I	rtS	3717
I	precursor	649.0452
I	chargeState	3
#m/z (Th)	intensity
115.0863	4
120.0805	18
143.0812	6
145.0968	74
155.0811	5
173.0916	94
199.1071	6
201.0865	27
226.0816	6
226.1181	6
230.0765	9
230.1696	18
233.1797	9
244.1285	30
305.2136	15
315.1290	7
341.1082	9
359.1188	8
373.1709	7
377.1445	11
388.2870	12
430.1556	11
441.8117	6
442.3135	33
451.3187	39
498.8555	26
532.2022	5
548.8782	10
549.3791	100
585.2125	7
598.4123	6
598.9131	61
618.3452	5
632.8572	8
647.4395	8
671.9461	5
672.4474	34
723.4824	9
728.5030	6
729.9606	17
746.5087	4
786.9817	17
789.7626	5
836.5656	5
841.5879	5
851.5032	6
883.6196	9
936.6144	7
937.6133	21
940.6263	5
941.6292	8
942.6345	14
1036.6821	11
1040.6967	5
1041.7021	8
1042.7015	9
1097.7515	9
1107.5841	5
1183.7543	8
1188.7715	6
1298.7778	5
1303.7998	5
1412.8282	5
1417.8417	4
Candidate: TAAENDFVTLK(tmtpro)K(tmtpro)
Estimated probability: 99%
Could also be: -
Elemental formula: C75[13C]14H147N17[15N]4O26
Calculated mass: 1944.1177 Da
Precursor error: -2.0 ppm
Share of listed intensity explained: 74%
Cleavages seen: 10 of 11
Organism: Homo sapiens
Order not shown by the fragments: T1-A2
Labelled peaks: 451.3187 -> y1, 883.6196 -> y2, 442.3135 -> y2 2+, 498.8555 -> y3 2+, 1097.7515 -> y4, 549.3791 -> y4 2+, 598.9131 -> y5 2+, 672.4474 -> y6 2+, 729.9606 -> y7 2+, 786.9817 -> y8 2+, 851.5032 -> y9 2+, 173.0916 -> b2, 244.1285 -> b3, 373.1709 -> b4, 155.0811 -> b2-H2O, 226.1181 -> b3-H2O, 585.2125 -> b6-NH3, 145.0968 -> a2, 115.0863 -> AA-CO internal, 143.0812 -> AA internal, 201.0865 -> AE internal, 230.0765 -> ND internal, 315.1290 -> AEN internal, 341.1082 -> END-H2O internal, 359.1188 -> END internal, 377.1445 -> NDF internal, 430.1556 -> AEND internal, 647.4395 -> TLK(tmtpro) internal, 746.5087 -> VTLK(tmtpro) internal, 120.0805 -> immonium F, 305.2136 -> whole tag

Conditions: Sample organism: Homo sapiens. Proteins were cut into peptides with trypsin. The peptide ions were fragmented by HCD; the mass spectrometer was Orbitrap Exploris 480.